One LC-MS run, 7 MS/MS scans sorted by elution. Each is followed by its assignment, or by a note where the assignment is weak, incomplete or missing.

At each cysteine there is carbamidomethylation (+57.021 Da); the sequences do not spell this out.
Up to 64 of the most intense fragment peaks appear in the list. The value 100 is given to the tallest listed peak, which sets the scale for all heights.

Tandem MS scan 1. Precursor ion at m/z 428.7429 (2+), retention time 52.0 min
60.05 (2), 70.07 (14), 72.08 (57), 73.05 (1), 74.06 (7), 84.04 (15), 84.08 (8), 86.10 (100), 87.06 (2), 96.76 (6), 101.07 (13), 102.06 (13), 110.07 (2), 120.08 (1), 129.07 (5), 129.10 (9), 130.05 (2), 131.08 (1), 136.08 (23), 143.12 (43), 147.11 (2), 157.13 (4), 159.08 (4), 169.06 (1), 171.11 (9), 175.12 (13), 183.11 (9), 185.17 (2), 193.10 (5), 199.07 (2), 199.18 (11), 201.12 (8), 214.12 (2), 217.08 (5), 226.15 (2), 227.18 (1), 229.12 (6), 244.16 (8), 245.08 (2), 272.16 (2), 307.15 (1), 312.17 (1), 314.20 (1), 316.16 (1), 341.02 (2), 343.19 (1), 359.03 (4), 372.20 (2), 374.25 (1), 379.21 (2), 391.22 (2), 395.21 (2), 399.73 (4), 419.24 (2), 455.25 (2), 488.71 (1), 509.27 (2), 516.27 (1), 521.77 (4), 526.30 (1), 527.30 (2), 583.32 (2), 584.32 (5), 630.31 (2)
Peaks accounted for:
| m/z | ion |
|---|---|
| 175.12 | y1 +R |
| 379.21 | y3 +FG |
| 516.27 | y4 +H |
| 630.31 | y5 +N |
| 372.20 | y6++ +I |
| 227.18 | b2 +II |
| 307.15 | y5-NH3++ |
| 199.18 | a2 |
| 86.10 | imm. L/I |
| 87.06 | imm. N |
| 110.07 | imm. H |
| 120.08 | imm. F |
Possible peptides:
#1 IINHFGR, 60%
#2 something unlisted, 40%

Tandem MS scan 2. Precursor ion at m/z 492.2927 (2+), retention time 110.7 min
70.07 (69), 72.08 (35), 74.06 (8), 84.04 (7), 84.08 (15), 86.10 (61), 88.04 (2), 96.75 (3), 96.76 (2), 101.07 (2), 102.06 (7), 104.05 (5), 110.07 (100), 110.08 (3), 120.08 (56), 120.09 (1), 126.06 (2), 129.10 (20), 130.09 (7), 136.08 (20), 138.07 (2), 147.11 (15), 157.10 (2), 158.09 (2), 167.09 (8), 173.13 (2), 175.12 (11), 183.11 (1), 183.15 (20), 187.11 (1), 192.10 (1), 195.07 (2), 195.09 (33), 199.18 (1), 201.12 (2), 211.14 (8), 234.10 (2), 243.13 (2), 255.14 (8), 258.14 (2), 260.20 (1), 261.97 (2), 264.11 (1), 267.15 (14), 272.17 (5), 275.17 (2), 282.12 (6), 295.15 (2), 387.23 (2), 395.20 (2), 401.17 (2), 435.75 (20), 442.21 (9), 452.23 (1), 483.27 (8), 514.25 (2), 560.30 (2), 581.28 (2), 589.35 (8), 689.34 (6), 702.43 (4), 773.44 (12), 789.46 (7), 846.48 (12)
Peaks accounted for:
| m/z | ion |
|---|---|
| 147.11 | y1 +K |
| 260.20 | y2 +I |
| 589.35 | y5 +SEI |
| 773.44 | y7 +PS |
| 387.23 | y7++ |
| 435.75 | y8++ +P |
| 211.14 | b2 +LP |
| 129.10 | y1-H2O |
| 130.09 | y1-NH3 |
| 183.15 | a2 |
| 401.17 | internal PSSE |
| 514.25 | internal PSSEI |
| 70.07 | imm. P |
| 84.04 | imm. E-H2O |
| 84.08 | imm. K-NH3 |
| 86.10 | imm. L/I |
| 102.06 | imm. E |
Possible peptides:
#1 LPPSSEIIK, 65%
#2 something unlisted, 35%
Another precursor seems to contribute: HGSLGFLPR, charge 2, m/z 492.27; its peaks: y1 175.12, b2 195.09, y2 272.17, b3 282.12, b5 452.23, y6 702.43, y7 789.46, y8 846.48

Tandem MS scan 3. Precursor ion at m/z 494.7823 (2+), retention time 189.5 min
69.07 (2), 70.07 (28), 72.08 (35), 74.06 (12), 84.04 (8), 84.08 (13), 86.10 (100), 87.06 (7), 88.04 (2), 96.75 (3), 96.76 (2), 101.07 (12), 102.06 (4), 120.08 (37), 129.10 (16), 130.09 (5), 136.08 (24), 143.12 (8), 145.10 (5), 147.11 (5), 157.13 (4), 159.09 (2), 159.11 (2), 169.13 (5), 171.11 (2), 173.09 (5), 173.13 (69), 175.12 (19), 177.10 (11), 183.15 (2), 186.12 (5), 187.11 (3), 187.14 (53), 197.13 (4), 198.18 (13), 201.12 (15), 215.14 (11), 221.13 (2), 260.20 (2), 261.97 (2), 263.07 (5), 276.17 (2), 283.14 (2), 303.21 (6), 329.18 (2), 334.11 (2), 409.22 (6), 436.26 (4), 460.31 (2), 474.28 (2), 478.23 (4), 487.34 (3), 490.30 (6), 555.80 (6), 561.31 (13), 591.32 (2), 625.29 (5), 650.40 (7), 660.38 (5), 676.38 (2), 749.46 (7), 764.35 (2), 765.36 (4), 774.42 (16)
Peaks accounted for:
| m/z | ion |
|---|---|
| 175.12 | y1 +R |
| 474.28 | y3 +WL |
| 561.31 | y4 +S |
| 660.38 | y5 +V |
| 774.42 | y6 +N |
| 215.14 | b2 +TL |
| 329.18 | b3 +N |
| 197.13 | b2-H2O |
| 74.06 | a1 |
| 187.14 | a2 |
| 159.11 | internal VS-CO |
| 187.11 | internal VS |
| 72.08 | imm. V |
| 86.10 | imm. L/I |
| 87.06 | imm. N |
| 159.09 | imm. W |
Possible peptides:
#1 TLNVSWLR, 65%
#2 something unlisted, 35%
Another precursor seems to contribute: KYDAFIASESLIK, charge 3, m/z 495.61; its peaks: y1 147.11, y2 260.20, y4 460.31, b4 478.23, b5 625.29, y6 676.38

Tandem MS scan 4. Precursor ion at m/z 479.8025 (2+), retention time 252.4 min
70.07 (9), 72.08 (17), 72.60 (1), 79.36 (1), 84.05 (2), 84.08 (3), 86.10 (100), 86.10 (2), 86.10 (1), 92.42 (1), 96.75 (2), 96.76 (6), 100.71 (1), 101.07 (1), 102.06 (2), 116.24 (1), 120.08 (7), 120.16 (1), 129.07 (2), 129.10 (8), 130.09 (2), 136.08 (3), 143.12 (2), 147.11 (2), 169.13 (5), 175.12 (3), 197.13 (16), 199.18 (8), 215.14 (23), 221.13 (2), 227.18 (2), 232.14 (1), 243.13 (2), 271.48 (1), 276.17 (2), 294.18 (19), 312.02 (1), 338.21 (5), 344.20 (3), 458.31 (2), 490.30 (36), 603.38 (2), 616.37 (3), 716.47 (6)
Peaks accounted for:
| m/z | ion |
|---|---|
| 147.11 | y1 +K |
| 294.18 | y2 +F |
| 490.30 | y4 +PV |
| 603.38 | y5 +I |
| 716.47 | y6 +L |
| 243.13 | b2 +EI |
| 129.10 | y1-H2O |
| 130.09 | y1-NH3 |
| 276.17 | y2-H2O |
| 338.21 | b3-H2O |
| 102.06 | a1 |
| 215.14 | a2 |
| 169.13 | internal PV-CO |
| 197.13 | internal PV |
| 199.18 | internal IL-CO |
| 227.18 | internal IL |
| 344.20 | internal PVF |
| 70.07 | imm. P |
| 72.08 | imm. V |
| 84.05 | imm. E-H2O |
| 84.08 | imm. K-NH3 |
| 86.10 | imm. L/I |
| 120.08 | imm. F |
Possible peptides:
#1 EILIPVFK, 80%
#2 something unlisted, 20%

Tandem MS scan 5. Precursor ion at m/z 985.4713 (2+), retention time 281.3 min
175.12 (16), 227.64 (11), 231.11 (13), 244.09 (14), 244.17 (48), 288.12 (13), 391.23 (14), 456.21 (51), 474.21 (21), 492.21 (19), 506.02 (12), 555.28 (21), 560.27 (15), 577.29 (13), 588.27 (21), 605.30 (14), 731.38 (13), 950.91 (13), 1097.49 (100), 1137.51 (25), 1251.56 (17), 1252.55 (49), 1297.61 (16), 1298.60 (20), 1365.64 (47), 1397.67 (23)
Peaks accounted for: nothing assigned
Possible peptides: no peptide assigned

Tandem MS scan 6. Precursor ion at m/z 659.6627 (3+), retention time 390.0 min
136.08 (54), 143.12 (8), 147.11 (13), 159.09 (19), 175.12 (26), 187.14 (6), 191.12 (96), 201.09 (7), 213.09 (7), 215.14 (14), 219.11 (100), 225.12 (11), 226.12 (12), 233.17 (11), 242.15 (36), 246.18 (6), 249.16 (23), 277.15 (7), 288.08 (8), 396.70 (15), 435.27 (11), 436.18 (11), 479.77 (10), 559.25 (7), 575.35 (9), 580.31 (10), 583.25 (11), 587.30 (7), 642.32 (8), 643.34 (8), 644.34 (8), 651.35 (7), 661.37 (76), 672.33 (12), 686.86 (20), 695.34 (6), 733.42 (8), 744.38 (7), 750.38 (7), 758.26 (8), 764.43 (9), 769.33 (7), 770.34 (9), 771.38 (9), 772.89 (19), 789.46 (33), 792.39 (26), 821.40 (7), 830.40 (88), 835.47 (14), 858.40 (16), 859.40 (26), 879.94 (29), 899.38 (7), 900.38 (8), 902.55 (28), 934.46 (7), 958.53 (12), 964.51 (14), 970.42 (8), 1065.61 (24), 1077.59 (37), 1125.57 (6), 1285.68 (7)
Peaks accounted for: nothing assigned
Possible peptides: no peptide assigned
Part of the spectrum fits: LRQDETDFAEWFCEK, charge 3, m/z 658.63; its peaks: y1 147.11, y3 436.18, y4 583.25, b5 642.32, y5 769.33, b7 858.40

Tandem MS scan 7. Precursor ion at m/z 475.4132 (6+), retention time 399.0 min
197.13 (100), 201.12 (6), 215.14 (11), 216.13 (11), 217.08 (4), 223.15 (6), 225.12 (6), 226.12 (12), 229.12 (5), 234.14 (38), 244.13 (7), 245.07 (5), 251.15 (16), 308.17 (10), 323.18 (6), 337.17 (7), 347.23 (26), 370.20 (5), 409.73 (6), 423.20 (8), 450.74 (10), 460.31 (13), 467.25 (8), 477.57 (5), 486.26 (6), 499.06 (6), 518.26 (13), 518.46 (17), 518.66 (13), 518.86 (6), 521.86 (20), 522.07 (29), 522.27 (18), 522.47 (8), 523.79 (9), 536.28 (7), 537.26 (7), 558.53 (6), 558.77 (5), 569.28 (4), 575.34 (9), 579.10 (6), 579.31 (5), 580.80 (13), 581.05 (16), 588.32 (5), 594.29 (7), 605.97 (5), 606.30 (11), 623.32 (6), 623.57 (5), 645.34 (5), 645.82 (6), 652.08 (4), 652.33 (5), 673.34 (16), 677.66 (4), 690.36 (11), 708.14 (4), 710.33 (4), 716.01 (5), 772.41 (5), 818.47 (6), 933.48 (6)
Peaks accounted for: nothing assigned
Possible peptides: unassigned

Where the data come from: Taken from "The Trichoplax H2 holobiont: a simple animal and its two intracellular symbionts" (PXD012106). The origin of the sample is Trichoplax sp. H2. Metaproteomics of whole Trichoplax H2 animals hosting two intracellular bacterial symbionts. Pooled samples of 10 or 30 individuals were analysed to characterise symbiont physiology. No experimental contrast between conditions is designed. FASP digestion of pooled Trichoplax (10 or 30 animals), 0.8-3 ug peptide, nanoLC 75 cm C18 column with 460 min gradient, Q Exactive Plus. Digested with trypsin. Frag. method: HCD.